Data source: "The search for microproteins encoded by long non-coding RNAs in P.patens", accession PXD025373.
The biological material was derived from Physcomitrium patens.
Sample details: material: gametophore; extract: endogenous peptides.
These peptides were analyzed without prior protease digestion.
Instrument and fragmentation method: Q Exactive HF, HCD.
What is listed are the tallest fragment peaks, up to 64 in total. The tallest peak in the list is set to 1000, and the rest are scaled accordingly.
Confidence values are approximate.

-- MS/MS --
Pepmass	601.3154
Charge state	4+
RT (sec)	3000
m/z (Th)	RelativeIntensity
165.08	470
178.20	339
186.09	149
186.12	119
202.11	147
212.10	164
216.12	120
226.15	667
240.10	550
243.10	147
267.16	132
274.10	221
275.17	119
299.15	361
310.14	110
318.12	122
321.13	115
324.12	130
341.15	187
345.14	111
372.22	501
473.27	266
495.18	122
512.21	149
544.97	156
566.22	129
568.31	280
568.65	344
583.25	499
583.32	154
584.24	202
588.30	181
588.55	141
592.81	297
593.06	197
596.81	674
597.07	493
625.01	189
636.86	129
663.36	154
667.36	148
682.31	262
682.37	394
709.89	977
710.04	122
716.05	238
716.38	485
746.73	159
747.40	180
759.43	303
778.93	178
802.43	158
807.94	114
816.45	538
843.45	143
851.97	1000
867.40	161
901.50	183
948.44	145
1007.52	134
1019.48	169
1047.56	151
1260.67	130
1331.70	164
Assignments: y15++ 851.97; y12++ 709.89; p-H2O++++ 596.81; int(PK) 226.15; b2-NH3+ 240.10; y14++ 816.45; y3+ 372.22; b6-H2O+ 583.25; p-NH3++++ 597.07; y20+++ isotope 716.38; y19+++ 682.37; y15+++ isotope 568.65; y13++ 759.43; y15+++ 568.31; y4+ 473.27; b7-H2O+ 682.31; y20+++ 716.05; int(TGD) 274.10; b6-NH3+ 584.24; y17+++ 625.01; b3-NH3+ 341.15; y16++ 901.50; b9-H2O+ 867.40; y7+ 802.43; y18+++ 663.36; int(AN) 186.09; b5-H2O+ 512.21; y15-NH3++ 843.45; y2+ 275.17; y14-NH3++ 807.94; int(TGDA) 345.14
Suggested sequence: QQTGDAVANVFNRAKETVTPKQ (99%)
Modifications: none; Precursor mass error: -1.0 ppm; Explained intensity: 65%; Bond coverage: 13 of 21; Protein: Uncharacterized protein (LOC112280824, A9TMN8); Protein positions: 176-197; Measured neutral mass: 2401.232 Da